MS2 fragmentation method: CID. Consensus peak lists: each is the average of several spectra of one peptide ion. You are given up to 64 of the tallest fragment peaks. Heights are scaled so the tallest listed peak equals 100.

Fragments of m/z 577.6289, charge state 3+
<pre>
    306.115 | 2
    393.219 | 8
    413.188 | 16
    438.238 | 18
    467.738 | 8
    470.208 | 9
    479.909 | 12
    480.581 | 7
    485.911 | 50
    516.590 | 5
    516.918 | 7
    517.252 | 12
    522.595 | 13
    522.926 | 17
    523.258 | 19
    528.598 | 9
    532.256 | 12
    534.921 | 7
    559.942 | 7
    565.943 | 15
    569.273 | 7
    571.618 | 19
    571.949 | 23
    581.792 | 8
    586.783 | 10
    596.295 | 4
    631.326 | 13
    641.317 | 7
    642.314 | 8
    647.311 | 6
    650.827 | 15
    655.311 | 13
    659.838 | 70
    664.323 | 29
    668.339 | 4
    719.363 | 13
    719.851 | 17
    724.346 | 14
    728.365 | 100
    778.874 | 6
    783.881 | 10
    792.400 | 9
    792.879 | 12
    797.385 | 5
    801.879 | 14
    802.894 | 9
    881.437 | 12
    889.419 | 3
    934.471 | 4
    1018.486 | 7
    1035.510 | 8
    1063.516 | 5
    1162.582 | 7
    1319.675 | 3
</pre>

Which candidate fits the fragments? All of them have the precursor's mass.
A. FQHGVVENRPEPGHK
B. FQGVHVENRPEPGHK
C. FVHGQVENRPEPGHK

Answer: A
b and y ions that find a matching peak: 20 for A, 16 for B and 15 for C.

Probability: 0.99
Ions assigned:
393.22  internal HGVV
413.19  b_3
438.24  y_4
467.74  y_8++
470.21  b_4
485.91  y_13+++
523.26  y_9-H2O++
528.60  y_14+++
532.26  y_9++
569.27  b_5
571.62  parent-H2O+++
571.95  parent-NH3+++
581.79  y_10++
631.33  y_11++
647.31  b_11++
650.83  y_12-H2O++
659.84  y_12++
664.32  y_6
668.34  b_6
719.36  y_13-H2O++
719.85  y_13-NH3++
724.35  b_13++
728.37  y_13++
783.88  b_14-H2O++
792.40  y_14++
792.88  b_14++
797.39  b_7
934.47  y_8
1063.52  y_9
1162.58  y_10